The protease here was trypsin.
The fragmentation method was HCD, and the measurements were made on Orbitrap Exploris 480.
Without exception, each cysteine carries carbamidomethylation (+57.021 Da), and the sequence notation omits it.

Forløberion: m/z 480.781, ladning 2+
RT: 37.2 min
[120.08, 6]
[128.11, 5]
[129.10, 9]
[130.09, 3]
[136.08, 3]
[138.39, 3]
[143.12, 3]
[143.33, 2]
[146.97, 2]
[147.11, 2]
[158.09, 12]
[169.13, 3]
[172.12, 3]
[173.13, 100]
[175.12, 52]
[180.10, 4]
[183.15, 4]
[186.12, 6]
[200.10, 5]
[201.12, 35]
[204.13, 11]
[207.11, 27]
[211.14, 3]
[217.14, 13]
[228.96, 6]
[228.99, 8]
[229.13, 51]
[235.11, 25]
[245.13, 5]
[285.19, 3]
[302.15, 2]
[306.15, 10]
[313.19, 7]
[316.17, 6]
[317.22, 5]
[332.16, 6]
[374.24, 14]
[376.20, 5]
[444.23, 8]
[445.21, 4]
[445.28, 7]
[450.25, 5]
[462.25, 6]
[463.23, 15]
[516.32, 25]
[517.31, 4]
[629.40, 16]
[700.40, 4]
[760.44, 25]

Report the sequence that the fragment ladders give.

Precursor at m/z 480.781 and 2+, hence neutral mass 959.547 Da.

y series (read from the C-terminus; start 19.018, water plus a proton):
y1 147.11: +128.09 = K
y2 204.13: +57.02 = G
y3 317.22: +113.09 = L/I
y4 374.24: +57.02 = G
y5 445.28: +71.04 = A
y6 516.32: +71.04 = A
y7 629.40: +113.08 = L/I
y8 760.44: +131.04 = M
Subtract the last y ion from the whole peptide (MH+): 200.11 = possibly L/I + S, or T + V (order not shown)

b ions: N-terminus first, starting mass one proton (1.007):
b2 201.12: +200.11 = possibly L/I + S, or T + V (order not shown)
b3 332.16: +131.04 = M

These steps get as far as <gap 200.11>MLAAGLGK, leaving the gaps open. Mass does not tell L from I, so L stands for either.

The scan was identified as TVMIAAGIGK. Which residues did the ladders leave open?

Gap 200.11 -> TV (200.116)
Peptide mass: 959.547 Da (calculated).

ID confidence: firm, 99%
Fragment ions: a2 173.13 | b2 201.12 | y6 516.32 | y8 760.44 | y7 629.40 | y4 374.24 | MI-28 internal 217.14 | y2 204.13 | y1-18 129.10 | y5 445.28 | IAAG internal 313.19 | b3 332.16 | y2-18 186.12 | MIA internal 316.17 | y3 317.22 | MI internal 245.13 | AAG internal 200.10 | y1-17 130.09 | y1 147.11